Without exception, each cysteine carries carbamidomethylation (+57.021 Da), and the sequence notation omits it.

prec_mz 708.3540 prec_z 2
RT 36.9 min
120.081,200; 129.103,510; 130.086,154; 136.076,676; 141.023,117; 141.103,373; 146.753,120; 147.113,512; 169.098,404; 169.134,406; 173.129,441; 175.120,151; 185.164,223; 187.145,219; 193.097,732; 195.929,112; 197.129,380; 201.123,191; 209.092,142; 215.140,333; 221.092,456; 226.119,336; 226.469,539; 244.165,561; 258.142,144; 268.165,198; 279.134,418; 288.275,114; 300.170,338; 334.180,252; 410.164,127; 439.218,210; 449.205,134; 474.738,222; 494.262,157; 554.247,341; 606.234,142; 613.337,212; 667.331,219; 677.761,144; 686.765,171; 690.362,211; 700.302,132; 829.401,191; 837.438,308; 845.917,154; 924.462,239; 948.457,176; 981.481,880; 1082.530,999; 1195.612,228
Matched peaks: 147.113 y1, 439.218 y3, 554.247 y4, 667.331 y5, 837.438 y7, 924.462 y8, 981.481 y9, 1082.530 y10, 1195.612 y11, 221.092 b2, 334.180 b3, 129.103 y1-H2O, 130.086 y1-NH3, 258.142 y2-H2O, 193.097 a2, 187.145 LT-CO internal, 197.129 LT-H2O internal, 215.140 LT internal, 136.076 Imm-Y
Proposed peptides:
- GYLTGSGLIDYEK (prob. 99%)
Modifications: none
Monoisotopic mass: 1414.6980 Da
Error: -3.2 ppm
Cleavages seen: 9 of 12
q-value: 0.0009
Measured neutral mass: 1414.693 Da

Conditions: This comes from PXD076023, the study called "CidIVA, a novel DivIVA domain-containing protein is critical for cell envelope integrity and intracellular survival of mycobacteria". Experimental condition: organism: Mycobacterium smegmatis; material: cell lysate immunoprecipitate; treatment: anti-FLAG pull-down; time: 12 h growth. Protein cleavage by trypsin. Mass spectrometer orbitrap, fragmentation HCD.